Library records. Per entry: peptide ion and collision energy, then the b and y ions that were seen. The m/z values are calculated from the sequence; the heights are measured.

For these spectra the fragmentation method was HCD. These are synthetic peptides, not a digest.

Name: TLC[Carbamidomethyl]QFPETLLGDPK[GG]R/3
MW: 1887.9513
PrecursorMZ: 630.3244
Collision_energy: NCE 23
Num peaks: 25
175.12 3 y(1)
215.14 25 b(2)
257.66 11 y(3) 2+
343.68 4 y(5) 2+
375.17 9 b(3)
400.22 19 y(6) 2+
456.77 7 y(7) 2+
503.23 6 b(4)
507.29 2 y(8) 2+
514.31 29 y(3)
620.34 22 y(10) 2+
629.34 16 y(4)
650.30 15 b(5)
686.36 100 y(5)
693.87 24 y(11) 2+
747.35 3 b(6)
757.90 14 y(12) 2+
799.44 35 y(6)
837.92 72 y(13) 2+
876.39 9 b(7)
912.53 6 y(7)
977.44 18 b(8)
1013.57 3 y(8)
1090.52 27 b(9)
1239.67 6 y(10)

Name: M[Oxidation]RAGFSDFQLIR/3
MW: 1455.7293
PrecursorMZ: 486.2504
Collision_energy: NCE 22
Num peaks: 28
175.12 21 y(1)
201.15 2 y(3) 2+
265.18 8 y(4) 2+
288.20 39 y(2)
290.14 4 b(5) 2+
304.14 3 b(2)
333.66 13 b(6) 2+
338.71 31 y(5) 2+
375.18 3 b(3)
391.17 41 b(7) 2+
396.22 4 y(6) 2+
401.29 100 y(3)
432.20 10 b(4)
439.74 5 y(7) 2+
464.70 21 b(8) 2+
528.73 21 b(9) 2+
529.35 97 y(4)
579.27 37 b(5)
585.27 11 b(10) 2+
641.82 1 b(11) 2+
666.30 18 b(6)
676.41 38 y(5)
781.33 88 b(7)
791.44 21 y(6)
878.47 8 y(7)
928.40 15 b(8)
1056.46 6 b(9)
1169.54 2 b(10)

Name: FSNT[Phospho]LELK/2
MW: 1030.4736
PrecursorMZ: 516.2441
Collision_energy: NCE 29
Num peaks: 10
147.11 42 y(1)
235.11 44 b(2)
260.20 44 y(2)
349.15 5 b(3)
389.24 22 y(3)
442.71 9 y(7) 2+
502.32 28 y(4)
683.34 7 y(5)
797.38 46 y(6)
884.41 100 y(7)

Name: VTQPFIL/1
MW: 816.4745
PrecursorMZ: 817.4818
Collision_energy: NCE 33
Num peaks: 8
201.12 5 b(2)
245.19 27 y(2)
329.18 14 b(3)
392.25 8 y(3)
426.23 8 b(4)
489.31 100 y(4)
573.30 10 b(5)
686.39 7 b(6)

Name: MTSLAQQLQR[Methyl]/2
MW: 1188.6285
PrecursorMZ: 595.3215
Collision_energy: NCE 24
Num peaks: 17
189.13 24 y(1)
233.10 28 b(2)
317.19 18 y(2)
320.13 8 b(3)
430.28 20 y(3)
433.21 5 b(4)
435.76 5 y(7) 2+
479.28 33 y(8) 2+
504.25 12 b(5)
529.80 8 y(9) 2+
558.34 36 y(4)
632.31 5 b(6)
686.39 78 y(5)
757.43 100 y(6)
870.52 21 y(7)
957.55 62 y(8)
1001.51 6 b(9)